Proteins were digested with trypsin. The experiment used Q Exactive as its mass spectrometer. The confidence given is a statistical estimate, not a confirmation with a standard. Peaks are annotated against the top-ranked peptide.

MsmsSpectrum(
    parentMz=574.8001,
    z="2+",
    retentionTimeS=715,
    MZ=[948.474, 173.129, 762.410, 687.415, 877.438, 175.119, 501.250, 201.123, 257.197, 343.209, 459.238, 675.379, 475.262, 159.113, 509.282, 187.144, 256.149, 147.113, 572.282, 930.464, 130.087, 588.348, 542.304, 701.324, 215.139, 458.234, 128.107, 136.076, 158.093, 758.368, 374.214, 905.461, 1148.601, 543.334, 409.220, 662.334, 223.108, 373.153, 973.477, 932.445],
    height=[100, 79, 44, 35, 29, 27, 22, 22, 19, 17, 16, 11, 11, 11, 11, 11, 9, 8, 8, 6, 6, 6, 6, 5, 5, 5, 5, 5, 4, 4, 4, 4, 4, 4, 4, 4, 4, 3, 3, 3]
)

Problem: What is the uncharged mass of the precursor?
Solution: Taking the proton mass 1.00728 off the m/z and then multiplying by 2 gives 1147.586 Da.

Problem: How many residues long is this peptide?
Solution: 11 amino acid residues.

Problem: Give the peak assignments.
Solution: {"y1+": 175.119, "y3+": 374.214, "y4+": 475.262, "y5+": 588.348, "y6+": 675.379, "y7+": 762.410, "y8+": 877.438, "y9+": 948.474, "b2+": 201.123, "y1-NH3+": 158.093, "y4-NH3+": 458.234, "y9-H2O+": 930.464, "a2+": 173.129, "internal-LT-CO": 187.144, "internal-LT": 215.139}

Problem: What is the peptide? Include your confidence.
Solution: TVADSSLTAQR [99%]

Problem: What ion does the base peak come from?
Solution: m/z 948.474 = y9+; the last 9 residues (ADSSLTAQR), charge 1+.

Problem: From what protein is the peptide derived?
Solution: Division abnormally delayed protein isoform X1 (LOC552545, A0A7M7L2D6), residues 487 to 497.